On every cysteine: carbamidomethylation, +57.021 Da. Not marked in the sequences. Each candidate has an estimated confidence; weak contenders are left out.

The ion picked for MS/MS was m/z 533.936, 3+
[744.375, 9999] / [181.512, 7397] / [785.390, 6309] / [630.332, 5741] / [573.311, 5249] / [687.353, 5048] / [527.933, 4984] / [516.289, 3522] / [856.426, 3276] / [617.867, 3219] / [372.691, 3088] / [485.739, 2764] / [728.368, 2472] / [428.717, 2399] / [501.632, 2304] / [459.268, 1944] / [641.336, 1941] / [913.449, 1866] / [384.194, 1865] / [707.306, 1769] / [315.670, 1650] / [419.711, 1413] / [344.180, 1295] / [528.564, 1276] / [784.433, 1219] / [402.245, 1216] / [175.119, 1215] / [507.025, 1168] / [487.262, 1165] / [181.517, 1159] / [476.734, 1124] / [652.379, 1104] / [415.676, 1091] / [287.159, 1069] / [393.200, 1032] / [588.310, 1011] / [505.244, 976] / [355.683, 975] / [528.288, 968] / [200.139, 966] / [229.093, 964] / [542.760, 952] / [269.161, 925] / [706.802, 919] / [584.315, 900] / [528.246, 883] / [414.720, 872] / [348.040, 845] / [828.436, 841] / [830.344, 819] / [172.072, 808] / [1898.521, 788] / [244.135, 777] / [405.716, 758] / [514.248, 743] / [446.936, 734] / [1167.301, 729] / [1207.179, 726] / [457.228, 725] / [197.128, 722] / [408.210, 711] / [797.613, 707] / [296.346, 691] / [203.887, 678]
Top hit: VREAGAGSGAGGGGGGGAVR (confidence 99%)
Mods: none; Monoisotopic mass: 1598.7873 Da; Share of listed intensity explained: 68%; Cleavages seen: 12 of 19; Source protein: Phosphoribulokinase/uridine kinase domain-containing protein (CHLRE_02g101000v5, A0A2K3E2B0); Position in protein: 181-200; Neutral mass: 1598.786 Da; Order not fixed by the main ion series: V1-A6, G17-V19
Annotated peaks: int(GGG) = 172.072; y1 = 175.119; int(GGGG) = 229.093; y7++ = 287.159; y8++ = 315.670; y9++ = 344.180; b8-H2O++ = 355.683; y10++ = 372.691; b9-H2O++ = 384.194; b9++ = 393.200; y4 = 402.245; y11++ = 408.210; b10-H2O++ = 419.711; b10++ = 428.717; b11++ = 457.228; y5 = 459.268; b12-H2O++ = 476.734; b12++ = 485.739; b13-H2O++ = 505.244; b13++ = 514.248; y6 = 516.289; prec-H2O+++ = 527.933; b14++ = 542.760; y7 = 573.311; b6 = 584.315; y8 = 630.332; b7 = 641.336; y9 = 687.353; b8 = 728.368; y10 = 744.375; b9 = 785.390; a10 = 828.436; b10 = 856.426; b11 = 913.449

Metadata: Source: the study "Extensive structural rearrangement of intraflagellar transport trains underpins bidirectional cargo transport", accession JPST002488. In terms of species, the sample is from Chlamydomonas reinhardtii. Recorded for this sample: strain: CC-4422 (dhc1b-3, mt+); genotype: dhc1b-3 temperature-sensitive dynein-2 heavy chain mutant; material: cilia; treatment: 34 °C for 10 hours, in situ DSSO cross-linking; medium: Tris-acetate-phosphate (TAP); extract: DSSO cross-linked peptides, size exclusion chromatography fraction; fraction: SEC B12. The digestion used trypsin. Data were collected on Orbitrap Eclipse.